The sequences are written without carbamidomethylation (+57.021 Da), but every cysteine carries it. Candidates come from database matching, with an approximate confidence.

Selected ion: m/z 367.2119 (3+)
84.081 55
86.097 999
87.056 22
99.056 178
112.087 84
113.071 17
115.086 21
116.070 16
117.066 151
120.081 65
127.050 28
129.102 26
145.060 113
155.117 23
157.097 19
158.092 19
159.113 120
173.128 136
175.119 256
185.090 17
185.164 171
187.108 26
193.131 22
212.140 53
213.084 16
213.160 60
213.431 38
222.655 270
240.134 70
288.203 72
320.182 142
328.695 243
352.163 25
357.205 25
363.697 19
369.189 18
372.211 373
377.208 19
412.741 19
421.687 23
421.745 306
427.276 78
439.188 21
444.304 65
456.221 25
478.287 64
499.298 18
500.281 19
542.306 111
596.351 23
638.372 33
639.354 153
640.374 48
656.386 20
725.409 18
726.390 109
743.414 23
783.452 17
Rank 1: GSLVSPDRLR [confident]
Mods: none
Molecular formula: C46H82N16O15
Explained intensity: 82%
Backbone bonds with an ion: 7 of 9
Order not shown by the fragments: G1-S2, P6-D7
Peak annotations:
ion	m/z
y1	175.119
y2	288.203
y3	444.304
y3++	222.655
y5	656.386
y5++	328.695
y6	743.414
y6++	372.211
y7++	421.745
y8++	478.287
b2	145.060
y1-NH3	158.092
y3-NH3	427.276
y4-NH3	542.306
y5-H2O	638.372
y5-NH3	639.354
y5-NH3++	320.182
y6-H2O	725.409
y6-NH3	726.390
y6-NH3++	363.697
y7-H2O++	412.741
b2-H2O	127.050
b3-H2O	240.134
a2	117.066
int. SP-CO	157.097
int. VS-CO	159.113
int. SP	185.090
int. LV-CO	185.164
int. VS	187.108
int. LV	213.160
int. PDR	369.189
int. SPDR	456.221
imm(L/I)	86.097
imm(R-NH3)	112.087

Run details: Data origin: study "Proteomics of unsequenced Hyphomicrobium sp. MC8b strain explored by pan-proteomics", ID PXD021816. Source organism: Hyphomicrobium sp. MC8b. Conditions of this sample: strain: MC8b; material: cells; medium: mineral minimal medium; time: exponential phase; genome: PRJEB40967. Protease used: trypsin. These spectra were measured on Q Exactive HF.